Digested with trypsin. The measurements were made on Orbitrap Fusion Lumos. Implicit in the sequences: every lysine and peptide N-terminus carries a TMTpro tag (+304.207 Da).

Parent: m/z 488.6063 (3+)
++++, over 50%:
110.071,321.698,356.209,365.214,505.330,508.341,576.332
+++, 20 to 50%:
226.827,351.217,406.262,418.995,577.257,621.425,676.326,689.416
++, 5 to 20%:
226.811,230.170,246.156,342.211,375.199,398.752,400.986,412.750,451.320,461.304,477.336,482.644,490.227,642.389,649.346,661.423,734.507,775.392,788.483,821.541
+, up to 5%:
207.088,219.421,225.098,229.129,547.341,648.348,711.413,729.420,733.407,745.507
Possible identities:
1) VGDIVVSDEAR - 99%
Mods: only the fixed ones; Elemental formula: C56[13C]7H107N15[15N]2O22; Share of listed intensity explained: 24%; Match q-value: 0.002
Fragment ions:
576.332  b3+
689.416  b4+
676.326  y6+
577.257  y5+
375.199  y3+
246.156  y2+
788.483  b5+
775.392  y7+
490.227  y4+
461.304  b2+
661.423  a4+
229.129  y2-NH3+
Looks chimeric with: TVHSLLGK, 3+, precursor 488.31. Ions: y1+ 451.320, b2+ 505.330, y2+ 508.341, y3+ 621.425, b3+ 642.389, b4+ 729.420, y4+ 734.507, y5+ 821.541